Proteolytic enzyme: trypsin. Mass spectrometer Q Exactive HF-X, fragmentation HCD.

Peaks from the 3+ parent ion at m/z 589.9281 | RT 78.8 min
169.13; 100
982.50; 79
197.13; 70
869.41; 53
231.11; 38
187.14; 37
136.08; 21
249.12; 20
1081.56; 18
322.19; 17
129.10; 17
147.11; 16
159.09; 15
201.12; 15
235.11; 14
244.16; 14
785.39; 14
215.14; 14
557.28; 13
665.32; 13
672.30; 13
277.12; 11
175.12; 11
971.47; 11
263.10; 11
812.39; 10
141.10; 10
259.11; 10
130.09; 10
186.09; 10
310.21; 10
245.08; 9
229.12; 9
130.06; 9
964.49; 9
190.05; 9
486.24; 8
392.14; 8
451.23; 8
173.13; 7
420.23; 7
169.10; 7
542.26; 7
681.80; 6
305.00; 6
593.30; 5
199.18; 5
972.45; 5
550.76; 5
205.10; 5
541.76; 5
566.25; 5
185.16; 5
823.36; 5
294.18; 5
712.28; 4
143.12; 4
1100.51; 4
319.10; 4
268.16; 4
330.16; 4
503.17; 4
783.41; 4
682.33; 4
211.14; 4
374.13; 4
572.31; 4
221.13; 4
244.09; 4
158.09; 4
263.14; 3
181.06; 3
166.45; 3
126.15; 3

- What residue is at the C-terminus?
  K, lysine.

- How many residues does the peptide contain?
  A total of 13 residues.

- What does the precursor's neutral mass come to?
  Computed: 1766.762 Da. Method: (m/z − 1.00728) × 3.

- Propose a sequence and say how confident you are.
  EFEDFEWLDHC[+57.0215]IK (firm, 99%)

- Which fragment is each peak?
  a2 at 249.12, y1-H2O at 129.10, y1 at 147.11, imm. W at 159.09, y6 at 785.39, y4 at 557.28, y5 at 672.30, b2 at 277.12, y7 at 971.47, b2-H2O at 259.11, y1-NH3 at 130.09, y7^2 at 486.24, y3 at 420.23, y8-NH3^2 at 542.26, y10^2 at 681.80, y8^2 at 550.76, y8-H2O^2 at 541.76, y8 at 1100.51, b4-H2O at 503.17

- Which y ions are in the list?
  y1, y3, y4, y5, y6, y7, y8 and y10.

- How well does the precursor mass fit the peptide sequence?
  Taking 589.9276 as the calculated m/z, the error equals +0.8 ppm.

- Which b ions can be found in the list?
  b2.

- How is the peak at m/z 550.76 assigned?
  The ion y8^2 gives the peak at m/z 550.76; it corresponds to the last 8 residues (EWLDHCIK), charge 2+.